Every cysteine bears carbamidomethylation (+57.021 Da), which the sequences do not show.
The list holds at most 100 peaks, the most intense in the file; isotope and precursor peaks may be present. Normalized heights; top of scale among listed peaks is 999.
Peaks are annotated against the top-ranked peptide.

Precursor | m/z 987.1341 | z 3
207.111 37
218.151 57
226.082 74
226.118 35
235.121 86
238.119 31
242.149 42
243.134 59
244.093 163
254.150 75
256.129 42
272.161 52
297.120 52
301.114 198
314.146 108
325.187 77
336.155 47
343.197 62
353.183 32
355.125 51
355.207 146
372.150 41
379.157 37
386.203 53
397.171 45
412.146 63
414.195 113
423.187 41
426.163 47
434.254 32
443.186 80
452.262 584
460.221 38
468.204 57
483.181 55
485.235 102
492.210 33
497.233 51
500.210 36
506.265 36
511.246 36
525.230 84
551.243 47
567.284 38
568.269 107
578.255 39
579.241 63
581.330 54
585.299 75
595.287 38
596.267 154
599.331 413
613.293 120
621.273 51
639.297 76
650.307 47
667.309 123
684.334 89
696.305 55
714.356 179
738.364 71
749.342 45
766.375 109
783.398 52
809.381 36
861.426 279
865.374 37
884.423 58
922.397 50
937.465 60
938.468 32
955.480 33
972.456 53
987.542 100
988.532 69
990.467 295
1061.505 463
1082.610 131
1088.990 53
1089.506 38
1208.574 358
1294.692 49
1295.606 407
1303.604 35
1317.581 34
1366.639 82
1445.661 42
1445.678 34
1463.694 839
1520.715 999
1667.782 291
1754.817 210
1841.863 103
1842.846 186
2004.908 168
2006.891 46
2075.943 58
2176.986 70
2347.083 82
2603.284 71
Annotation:
* 218.15 = y2
* 355.21 = y3
* 452.26 = y4
* 599.33 = y5
* 714.36 = y6
* 861.43 = y7
* 990.47 = y8
* 1061.51 = y9
* 1208.57 = y10
* 1295.61 = y11
* 1366.64 = y12
* 1463.69 = y13
* 1520.72 = y14
* 1667.78 = y15
* 1754.82 = y16
* 1841.86 = y17
* 2004.91 = y18
* 2075.94 = y19
* 2176.99 = y20
* 1088.99 = y20++
* 2347.08 = y22
* 314.15 = b3
* 443.19 = b4
* 500.21 = b5
* 613.29 = b6
* 684.33 = b7
* 783.40 = b8
* 955.48 = b10
* 434.25 = y4-H2O
* 972.46 = y8-H2O
* 639.30 = y11-H2O++
* 1445.68 = y13-H2O
* 297.12 = b3-NH3
* 426.16 = b4-NH3
* 483.18 = b5-NH3
* 595.29 = b6-H2O
* 596.27 = b6-NH3
* 667.31 = b7-NH3
* 766.38 = b8-NH3
* 937.47 = b10-H2O
* 585.30 = a6
* 226.08 = int(NE-H2O)
* 226.12 = int(GPA)
* 235.12 = int(PH)
* 238.12 = int(PAS-H2O)
* 242.15 = int(GIA)
* 244.09 = int(NE)
* 254.15 = int(AVT-H2O)
* 256.13 = int(PAS)
* 272.16 = int(AVT)
* 301.11 = int(NEG)
* 336.16 = int(TAY)
* 343.20 = int(AVTA)
* 372.15 = int(QNE)
* 414.20 = int(NEGI)
* 423.19 = int(TAYS)
* 938.47 = b10-H2O M+1
Likeliest peptide: AQNEGIAVTAYSSFGPASFAEFDFPHAK [high]
Explained intensity: 78% | Bond coverage: 24 of 27 | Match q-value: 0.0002 | Organism: Verticillium dahliae | Residues the ladder does not order: A1-N3, A27-K28

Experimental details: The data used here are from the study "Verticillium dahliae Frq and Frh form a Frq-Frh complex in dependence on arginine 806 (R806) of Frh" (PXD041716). Organism(s): Verticillium dahliae JR2. Sample conditions: strain: JR2; material: mycelium; medium: simulated xylem medium; time: 2 days; extract: GFP pull-down eluate. Proteins were subjected to digestion with trypsin. Spectra from Q Exactive HF. Fragment m/z values are singly charged equivalents where a charge could be assigned, and as recorded otherwise.